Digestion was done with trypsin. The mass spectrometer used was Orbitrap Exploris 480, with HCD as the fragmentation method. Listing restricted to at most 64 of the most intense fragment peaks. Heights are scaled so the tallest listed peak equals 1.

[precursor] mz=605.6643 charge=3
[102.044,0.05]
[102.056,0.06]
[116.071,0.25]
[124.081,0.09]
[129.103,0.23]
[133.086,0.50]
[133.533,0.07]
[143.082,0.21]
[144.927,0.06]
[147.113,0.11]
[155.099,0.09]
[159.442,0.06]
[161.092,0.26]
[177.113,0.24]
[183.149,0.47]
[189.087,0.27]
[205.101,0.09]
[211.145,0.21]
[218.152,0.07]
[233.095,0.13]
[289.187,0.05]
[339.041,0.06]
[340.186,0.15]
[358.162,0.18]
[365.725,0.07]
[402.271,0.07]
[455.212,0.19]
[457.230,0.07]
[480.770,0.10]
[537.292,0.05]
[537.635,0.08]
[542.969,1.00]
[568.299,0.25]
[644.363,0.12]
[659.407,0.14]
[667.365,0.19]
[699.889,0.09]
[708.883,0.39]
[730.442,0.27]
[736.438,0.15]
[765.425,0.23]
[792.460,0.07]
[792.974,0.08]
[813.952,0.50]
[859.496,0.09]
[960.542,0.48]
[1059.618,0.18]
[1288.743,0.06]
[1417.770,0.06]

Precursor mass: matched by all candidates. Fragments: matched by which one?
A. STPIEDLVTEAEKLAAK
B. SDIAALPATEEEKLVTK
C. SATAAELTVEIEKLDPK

A
Matched b and y ions stand at 16 for A, 1 for B and 1 for C.

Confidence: very strong
Identified fragments: 102.056 imm(E); 129.103 y1-H2O; 147.113 y1; 161.092 a2; 189.087 b2; 218.152 y2; 289.187 y3; 340.186 internal-PIE; 358.162 internal-IED; 365.725 y7++; 402.271 y4; 455.212 internal-PIED; 457.230 internal-EDLV; 480.770 y9++; 542.969 y15+++; 568.299 internal-PIEDL; 644.363 y12++; 659.407 y6; 667.365 internal-PIEDLV; 708.883 y13++; 730.442 y7; 765.425 y14++; 813.952 y15++; 859.496 y8; 960.542 y9; 1059.618 y10